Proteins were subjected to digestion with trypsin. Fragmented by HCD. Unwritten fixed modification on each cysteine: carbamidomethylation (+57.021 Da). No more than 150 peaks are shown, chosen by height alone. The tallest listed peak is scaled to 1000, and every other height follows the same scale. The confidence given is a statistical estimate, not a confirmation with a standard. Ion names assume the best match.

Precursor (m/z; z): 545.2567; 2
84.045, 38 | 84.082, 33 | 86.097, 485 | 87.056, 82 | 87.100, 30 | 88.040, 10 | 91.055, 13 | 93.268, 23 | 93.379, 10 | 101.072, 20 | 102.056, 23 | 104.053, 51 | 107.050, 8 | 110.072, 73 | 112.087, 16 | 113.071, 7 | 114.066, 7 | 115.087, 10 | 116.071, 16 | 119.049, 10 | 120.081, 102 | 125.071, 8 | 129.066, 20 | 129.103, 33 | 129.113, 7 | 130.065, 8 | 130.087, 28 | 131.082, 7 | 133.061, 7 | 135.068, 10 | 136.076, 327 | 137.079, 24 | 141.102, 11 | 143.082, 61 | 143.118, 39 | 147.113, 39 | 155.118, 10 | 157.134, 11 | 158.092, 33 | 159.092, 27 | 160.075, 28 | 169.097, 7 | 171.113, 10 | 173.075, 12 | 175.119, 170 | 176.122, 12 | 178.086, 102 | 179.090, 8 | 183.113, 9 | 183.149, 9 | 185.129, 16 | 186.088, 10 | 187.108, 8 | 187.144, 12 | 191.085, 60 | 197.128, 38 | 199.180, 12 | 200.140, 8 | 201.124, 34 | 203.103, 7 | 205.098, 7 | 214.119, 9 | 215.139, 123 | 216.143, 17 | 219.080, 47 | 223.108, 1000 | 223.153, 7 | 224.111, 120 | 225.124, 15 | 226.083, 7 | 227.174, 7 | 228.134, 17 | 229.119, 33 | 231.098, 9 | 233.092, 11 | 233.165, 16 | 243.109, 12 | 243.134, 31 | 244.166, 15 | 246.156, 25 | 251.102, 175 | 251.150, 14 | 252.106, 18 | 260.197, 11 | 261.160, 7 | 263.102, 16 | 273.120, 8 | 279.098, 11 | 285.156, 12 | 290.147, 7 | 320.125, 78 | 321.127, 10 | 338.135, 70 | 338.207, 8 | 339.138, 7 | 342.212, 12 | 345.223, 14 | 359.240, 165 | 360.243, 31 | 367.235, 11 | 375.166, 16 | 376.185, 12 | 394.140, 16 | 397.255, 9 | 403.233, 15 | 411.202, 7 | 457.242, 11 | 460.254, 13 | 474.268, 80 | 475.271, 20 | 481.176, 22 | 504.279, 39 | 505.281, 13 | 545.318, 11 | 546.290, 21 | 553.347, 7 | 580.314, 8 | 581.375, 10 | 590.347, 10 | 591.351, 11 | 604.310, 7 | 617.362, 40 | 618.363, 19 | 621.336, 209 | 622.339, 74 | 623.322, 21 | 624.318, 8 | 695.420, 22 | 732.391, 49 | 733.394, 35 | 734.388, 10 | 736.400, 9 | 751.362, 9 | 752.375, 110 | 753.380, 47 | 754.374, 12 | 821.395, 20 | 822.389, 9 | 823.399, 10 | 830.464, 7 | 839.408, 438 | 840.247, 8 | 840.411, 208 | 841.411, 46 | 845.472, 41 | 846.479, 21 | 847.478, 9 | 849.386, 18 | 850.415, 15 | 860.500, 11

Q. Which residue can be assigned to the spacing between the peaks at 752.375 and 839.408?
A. Gap 87.033: serine (S), residue mass 87.032.

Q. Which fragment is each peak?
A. [(223.108, "a2"), (86.097, "Imm-L/I"), (839.408, "y7"), (136.076, "Imm-Y"), (621.336, "y5"), (840.411, "y7 isotope"), (251.102, "b2"), (175.119, "y1"), (359.240, "y3"), (224.111, "a2 isotope"), (752.375, "y6"), (120.081, "Imm-F"), (474.268, "y4"), (320.125, "b3-H2O"), (622.339, "y5 isotope"), (338.135, "b3"), (191.085, "internal SM-CO"), (104.053, "Imm-M"), (219.080, "internal SM"), (753.380, "y6 isotope"), (841.411, "y7 2nd isotope"), (201.124, "internal DL-CO"), (229.119, "internal DL"), (158.092, "y1-NH3"), (360.243, "y3 isotope"), (87.100, "Imm-L/I isotope"), (246.156, "y2"), (137.079, "Imm-Y isotope"), (481.176, "internal SMFD"), (475.271, "y4 isotope"), (821.395, "y7-H2O"), (252.106, "b2 isotope"), (185.129, "internal LA"), (112.087, "Imm-R-NH3"), (263.102, "internal FD"), (394.140, "internal MFD"), (176.122, "y1 isotope"), (342.212, "y3-NH3"), (376.185, "internal FDL"), (457.242, "y4-NH3"), (233.092, "b2-H2O"), (157.134, "internal LA-CO"), (88.040, "Imm-D"), (321.127, "b3-H2O isotope"), (339.138, "b3 isotope"), (411.202, "y7-H2O++"), (604.310, "y5-NH3"), (129.113, "Imm-R")]

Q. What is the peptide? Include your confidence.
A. SYSMFDLAR 0.99

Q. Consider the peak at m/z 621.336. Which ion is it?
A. m/z 621.336 is due to y5, that is, the last 5 residues (FDLAR), charge 1+.

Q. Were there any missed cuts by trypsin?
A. No, none.

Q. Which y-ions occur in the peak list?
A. y1, y2, y3, y4, y5, y6 and y7.

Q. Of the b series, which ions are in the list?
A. b2 and b3.